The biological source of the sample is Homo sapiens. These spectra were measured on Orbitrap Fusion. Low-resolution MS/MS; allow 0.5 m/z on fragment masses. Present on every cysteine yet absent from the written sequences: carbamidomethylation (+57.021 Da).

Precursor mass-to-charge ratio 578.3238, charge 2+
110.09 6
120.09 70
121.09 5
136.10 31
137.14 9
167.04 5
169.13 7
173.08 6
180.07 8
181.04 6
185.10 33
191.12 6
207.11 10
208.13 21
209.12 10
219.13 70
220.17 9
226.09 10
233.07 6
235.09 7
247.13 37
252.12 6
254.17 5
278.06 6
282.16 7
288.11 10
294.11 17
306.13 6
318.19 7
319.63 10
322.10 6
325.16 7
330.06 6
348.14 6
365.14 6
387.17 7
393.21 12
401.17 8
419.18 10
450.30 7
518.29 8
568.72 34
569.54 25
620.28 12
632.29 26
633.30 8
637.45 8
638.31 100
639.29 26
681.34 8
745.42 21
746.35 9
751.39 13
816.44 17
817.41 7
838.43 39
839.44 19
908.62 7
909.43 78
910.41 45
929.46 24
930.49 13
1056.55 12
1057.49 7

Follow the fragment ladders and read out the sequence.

The precursor appears at m/z 578.3238 with charge 2+; its neutral mass is 1154.633 Da.

The y ladder begins at 19.018 (water plus a proton) and is read from the C-terminus:
y? 185.10: +166.08 = a gap, left open
y? 638.31: +453.21 = a gap, left open
y? 751.39: +113.08 = L/I
y? 838.43: +87.04 = S
y? 909.43: +71.00 = A
y? 1056.55: +147.12 = F
Taking the last y ion from MH+ leaves 99.09 = V

b ladder as read from the N-terminus, with a proton (1.007) as the base:
b2 247.13: +246.12 = maybe D + M, or F + V, or M(+15.99) + V; order not shown
b3 318.19: +71.06 = A
b5 518.29: +200.10 = maybe A + E, or L/I + S, or T + V; order not shown

Partial sequence: VFASL<gap 453.21><gap 166.08>. L stands for leucine or isoleucine, which have the same mass.

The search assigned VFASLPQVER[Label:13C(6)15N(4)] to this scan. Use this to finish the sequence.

The gap of 453.21 is PQVE, calculated 453.222.
The gap of 166.08 is R[Label:13C(6)15N(4)], calculated 166.109.
Its calculated mass is 1154.632 Da, and the precursor gives 1154.633.

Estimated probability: 0.99
What each peak is:
  120.09 Imm-F
  167.04 y(1)-H2O
  185.10 y(1)
  219.13 a(2)
  247.13 b(2)
  318.19 b(3)
  319.63 y(5) 2+
  387.17 b(4)-H2O
  518.29 b(5)
  620.28 y(5)-H2O
  638.31 y(5)
  639.29 y(5) 13C
  751.39 y(6)
  838.43 y(7)
  839.44 y(7) 13C
  909.43 y(8)
  910.41 y(8) 13C
  1056.55 y(9)
  1057.49 y(9) 13C